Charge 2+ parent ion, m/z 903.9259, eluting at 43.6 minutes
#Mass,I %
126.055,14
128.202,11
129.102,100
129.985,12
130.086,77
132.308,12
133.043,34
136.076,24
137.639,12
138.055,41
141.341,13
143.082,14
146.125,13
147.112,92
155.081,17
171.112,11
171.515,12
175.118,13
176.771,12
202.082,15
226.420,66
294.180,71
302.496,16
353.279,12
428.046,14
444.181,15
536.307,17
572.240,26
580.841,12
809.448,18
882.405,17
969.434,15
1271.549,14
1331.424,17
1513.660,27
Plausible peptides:
- (cam)-DRDQPNVSAAC(cam)LEFK - toss-up
- D(cam)RDQPNVSAAC(cam)LEFK - long shot
- DRD(cam)QPNVSAAC(cam)LEFK - long shot
Same sequence; the site is what is uncertain.
Neutral mass: 1805.837 Da
Annotated peaks under the best match: y1-H2O (129.102) | y1 (147.112) | y1-NH3 (130.086) | y2 (294.180) | imm. C(cam) (133.043) | b13 (1513.660) | b4 (572.240) | y4 (536.307) | b7 (882.405) | b8 (969.434) | b3 (444.181) | internal AA (143.082) | b11 (1271.549)

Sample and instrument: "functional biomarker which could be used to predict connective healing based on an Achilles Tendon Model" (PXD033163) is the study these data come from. Species: Homo sapiens. Sample conditions: material: Achilles tendon biopsy; clinical group: acute Achilles tendon rupture; method: C18 nanoLC, Q Exactive HF, data-dependent HCD. The protein sample was treated with trypsin for digestion. Peptide fragmentation: HCD.